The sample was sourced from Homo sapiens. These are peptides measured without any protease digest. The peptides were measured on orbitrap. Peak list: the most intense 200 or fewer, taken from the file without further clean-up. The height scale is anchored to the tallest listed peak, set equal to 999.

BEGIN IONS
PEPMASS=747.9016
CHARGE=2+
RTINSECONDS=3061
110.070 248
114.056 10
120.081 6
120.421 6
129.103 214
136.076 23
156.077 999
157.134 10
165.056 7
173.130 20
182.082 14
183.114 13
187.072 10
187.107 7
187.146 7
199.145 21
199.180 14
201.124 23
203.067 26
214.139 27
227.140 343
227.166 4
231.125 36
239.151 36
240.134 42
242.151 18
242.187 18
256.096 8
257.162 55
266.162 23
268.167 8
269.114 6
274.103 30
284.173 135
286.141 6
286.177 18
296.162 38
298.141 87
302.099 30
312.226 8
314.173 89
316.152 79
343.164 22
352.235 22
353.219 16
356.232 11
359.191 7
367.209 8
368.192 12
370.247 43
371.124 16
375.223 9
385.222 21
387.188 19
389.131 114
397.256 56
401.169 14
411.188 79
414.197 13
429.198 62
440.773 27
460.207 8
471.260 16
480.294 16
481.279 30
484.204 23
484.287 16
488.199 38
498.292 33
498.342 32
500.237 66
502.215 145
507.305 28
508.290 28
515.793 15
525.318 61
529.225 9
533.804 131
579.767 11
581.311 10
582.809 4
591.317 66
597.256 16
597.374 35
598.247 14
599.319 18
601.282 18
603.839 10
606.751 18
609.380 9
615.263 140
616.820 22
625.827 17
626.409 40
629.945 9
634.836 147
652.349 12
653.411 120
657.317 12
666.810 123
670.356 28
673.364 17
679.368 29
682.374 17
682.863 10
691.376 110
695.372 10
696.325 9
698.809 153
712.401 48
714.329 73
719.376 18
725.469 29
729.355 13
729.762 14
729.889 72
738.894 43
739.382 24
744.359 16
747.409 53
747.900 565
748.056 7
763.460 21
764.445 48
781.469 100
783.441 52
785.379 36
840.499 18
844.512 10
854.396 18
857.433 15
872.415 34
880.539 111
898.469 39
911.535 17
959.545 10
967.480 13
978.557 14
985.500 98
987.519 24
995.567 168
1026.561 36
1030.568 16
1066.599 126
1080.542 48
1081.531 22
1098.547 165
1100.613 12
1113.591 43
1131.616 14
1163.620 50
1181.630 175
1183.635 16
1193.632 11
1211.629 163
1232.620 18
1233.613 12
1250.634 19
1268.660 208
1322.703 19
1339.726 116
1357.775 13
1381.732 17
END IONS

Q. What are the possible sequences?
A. [Acetyl]-ALSDADVQKQIKH
Confidence: 99%
Next best: n/a

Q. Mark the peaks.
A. 110.070 immonium H, 114.056 b1, 156.077 y1, 173.130 int(LS-CO), 183.114 int(LS-H2O), 187.072 int(DA), 199.145 a2, 201.124 int(LS), 203.067 int(SD), 227.140 b2, 242.151 int(QI), 242.187 int(IK), 256.096 int(SDA-H2O), 257.162 int(QK), 266.162 y2-H2O, 274.103 int(SDA), 284.173 y2, 286.141 int(ADV), 286.177 a3, 296.162 b3-H2O, 298.141 int(LSD-H2O), 302.099 int(DAD), 314.173 b3, 316.152 int(LSD), 343.164 int(DVQ), 356.232 int(VQK), 370.247 int(KQI), 385.222 int(QKQ), 387.188 int(LSDA), 389.131 int(SDAD), 397.256 y3, 401.169 int(DADV), 411.188 b4-H2O, 414.197 int(ADVQ), 429.198 b4, 440.773 y7 2+, 471.260 int(DVQK), 484.287 int(VQKQ), 498.292 y8 2+, 498.342 int(KQIK), 500.237 b5, 507.305 y4-H2O, 508.290 y4-NH3, 525.318 y4, 533.804 y9 2+, 582.809 y10-NH3 2+, 591.317 y10 2+, 597.256 b6-H2O, 615.263 b6, 625.827 y11-H2O 2+, 634.836 y11 2+, 653.411 y5, 682.374 y12-H2O 2+, 682.863 y12-NH3 2+, 691.376 y12 2+, 696.325 b7-H2O, 714.329 b7, 738.894 parent-H2O 2+, 739.382 parent-NH3 2+, 747.900 parent 2+, 764.445 y6-NH3, 781.469 y6, 880.539 y7, 995.567 y8, 1066.599 y9, 1080.542 b10-H2O, 1098.547 b10, 1163.620 y10-H2O, 1181.630 y10, 1183.635 a11, 1211.629 b11, 1268.660 y11, 1322.703 b12-NH3, 1339.726 b12, 1381.732 y12